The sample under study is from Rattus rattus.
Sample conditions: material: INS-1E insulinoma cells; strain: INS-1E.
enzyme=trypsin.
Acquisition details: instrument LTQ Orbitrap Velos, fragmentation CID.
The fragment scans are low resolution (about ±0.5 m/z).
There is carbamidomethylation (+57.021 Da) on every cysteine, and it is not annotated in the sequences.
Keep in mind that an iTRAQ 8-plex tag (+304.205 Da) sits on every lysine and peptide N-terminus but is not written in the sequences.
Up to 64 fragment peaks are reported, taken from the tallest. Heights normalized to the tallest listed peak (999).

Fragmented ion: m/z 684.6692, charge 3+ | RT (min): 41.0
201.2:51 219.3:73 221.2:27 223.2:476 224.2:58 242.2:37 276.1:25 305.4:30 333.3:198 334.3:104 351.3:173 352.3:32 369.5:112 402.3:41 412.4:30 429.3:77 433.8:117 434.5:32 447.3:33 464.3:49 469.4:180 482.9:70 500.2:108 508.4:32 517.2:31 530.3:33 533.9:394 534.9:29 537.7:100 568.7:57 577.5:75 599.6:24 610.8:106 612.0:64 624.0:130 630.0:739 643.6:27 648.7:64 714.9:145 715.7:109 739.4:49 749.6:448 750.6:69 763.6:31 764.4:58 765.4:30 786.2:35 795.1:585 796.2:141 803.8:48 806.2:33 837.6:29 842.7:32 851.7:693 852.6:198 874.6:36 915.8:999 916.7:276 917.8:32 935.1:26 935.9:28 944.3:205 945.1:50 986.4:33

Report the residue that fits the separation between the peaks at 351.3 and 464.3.
Between the peaks lies a gap of 113.0, matching leucine or isoleucine (L/I), for which the residue mass is 113.1.

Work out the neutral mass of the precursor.
2050.986 Da. Working: subtract the proton mass 1.00728 from the m/z, then multiply by 3.

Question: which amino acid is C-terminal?
F = phenylalanine.

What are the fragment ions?
ion	m/z
y_2 +GF	223.2
y_3 +Q	351.3
y_4 +L	464.3
y_6 +DC	739.4
y_8 +SC	986.4
b_1++ +K	369.5
b_2++ +E	433.8
b_3++ +A	469.4
b_4++ +E	533.9
b_7++ +SCD	714.9
b_8++ +C	795.1
b_9++ +L	851.7
b_10++ +Q	915.8
b_11++ +G	944.3
y_3-H2O	333.3
y_3 iso1	352.3

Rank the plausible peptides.
KEAESCDCLQGF
Match confidence: very strong
Also possible: none

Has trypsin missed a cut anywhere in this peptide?
1: after K1.

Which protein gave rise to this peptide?
Tubulin beta-4B chain (Tubb4b, Q6P9T8, Rattus norvegicus), residues 122 to 133; the same sequence is also encoded elsewhere (other genes: 3).

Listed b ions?
b1, b2, b3, b4, b7, b8, b9, b10 and b11.

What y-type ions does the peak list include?
y2, y3, y4, y6 and y8.